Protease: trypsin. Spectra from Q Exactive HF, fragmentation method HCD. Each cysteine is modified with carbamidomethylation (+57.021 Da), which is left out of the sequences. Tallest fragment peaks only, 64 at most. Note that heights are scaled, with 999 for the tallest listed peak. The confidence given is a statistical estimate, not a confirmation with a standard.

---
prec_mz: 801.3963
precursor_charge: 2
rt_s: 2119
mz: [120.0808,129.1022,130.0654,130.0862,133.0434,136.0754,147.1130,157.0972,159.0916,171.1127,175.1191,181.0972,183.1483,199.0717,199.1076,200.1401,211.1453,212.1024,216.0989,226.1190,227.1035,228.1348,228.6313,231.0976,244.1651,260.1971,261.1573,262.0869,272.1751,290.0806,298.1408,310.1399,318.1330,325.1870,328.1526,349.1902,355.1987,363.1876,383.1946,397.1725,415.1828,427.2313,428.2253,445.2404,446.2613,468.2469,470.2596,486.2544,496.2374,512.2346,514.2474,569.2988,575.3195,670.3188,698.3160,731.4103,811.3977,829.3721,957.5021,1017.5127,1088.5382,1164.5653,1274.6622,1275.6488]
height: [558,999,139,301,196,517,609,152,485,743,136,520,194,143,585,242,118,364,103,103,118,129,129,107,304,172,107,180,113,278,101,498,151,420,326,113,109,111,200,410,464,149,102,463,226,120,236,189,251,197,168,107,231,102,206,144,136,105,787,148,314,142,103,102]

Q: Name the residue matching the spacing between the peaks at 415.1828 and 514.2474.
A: A difference of 99.0646 is observed; it matches valine (V), residue mass 99.0684.

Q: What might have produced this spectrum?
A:
#1 PTESVMPEGVEWIK (prob. 0.99)

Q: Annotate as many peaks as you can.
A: [(147.11, "y1"), (260.20, "y2"), (575.32, "y4"), (731.41, "y6"), (957.50, "y8"), (1088.54, "y9"), (199.11, "b2"), (328.15, "b3"), (415.18, "b4"), (514.25, "b5"), (129.10, "y1-H2O"), (130.09, "y1-NH3"), (181.10, "b2-H2O"), (310.14, "b3-H2O"), (397.17, "b4-H2O"), (496.24, "b5-H2O"), (171.11, "a2"), (486.25, "a5"), (157.10, "int(GV)"), (227.10, "int(PE)"), (231.10, "int(TE)"), (383.19, "int(PEGV)"), (512.23, "int(PEGVE)"), (698.32, "int(PEGVEW)"), (159.09, "immonium W")]

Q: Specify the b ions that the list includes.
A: b2, b3, b4 and b5.

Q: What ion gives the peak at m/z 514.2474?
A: The ion b5 gives the peak at m/z 514.2474; it corresponds to the first 5 residues (PTESV), charge 1+.

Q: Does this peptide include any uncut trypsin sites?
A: No, none.